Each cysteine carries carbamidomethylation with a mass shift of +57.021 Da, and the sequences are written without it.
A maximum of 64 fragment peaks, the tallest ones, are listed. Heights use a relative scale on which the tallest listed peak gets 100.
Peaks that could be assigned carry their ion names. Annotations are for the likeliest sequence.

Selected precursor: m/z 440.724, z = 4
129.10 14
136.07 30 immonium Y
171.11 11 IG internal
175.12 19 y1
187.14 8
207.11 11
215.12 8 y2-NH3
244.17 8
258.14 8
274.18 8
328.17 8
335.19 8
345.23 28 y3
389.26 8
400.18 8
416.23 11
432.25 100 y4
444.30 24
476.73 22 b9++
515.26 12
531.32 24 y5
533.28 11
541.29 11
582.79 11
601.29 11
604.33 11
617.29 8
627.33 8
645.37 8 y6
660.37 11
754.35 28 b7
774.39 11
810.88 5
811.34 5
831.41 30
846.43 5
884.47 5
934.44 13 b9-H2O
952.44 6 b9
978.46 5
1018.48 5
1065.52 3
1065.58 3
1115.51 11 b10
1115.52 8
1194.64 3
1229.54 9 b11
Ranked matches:
  TKSHNGEPTYNVSIGR - highly likely
Modified residues: none; Chemical formula: C74H118N24O26; Theoretical neutral mass: 1758.8649 Da; Matched intensity: 51%; Bonds covered: 7 of 15; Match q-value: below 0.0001; Measured neutral mass: 1758.867 Da

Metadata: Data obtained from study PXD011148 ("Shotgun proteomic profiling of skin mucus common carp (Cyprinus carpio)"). Sample source (organism): Cyprinus carpio. Experimental condition: material: skin mucus; treatment: Ichthyophthirius multifiliis exposure by cohabitation; time: 9 days post-exposure; group: exposed 9 days. Proteolysis: trypsin. Data acquired on TripleTOF 5600.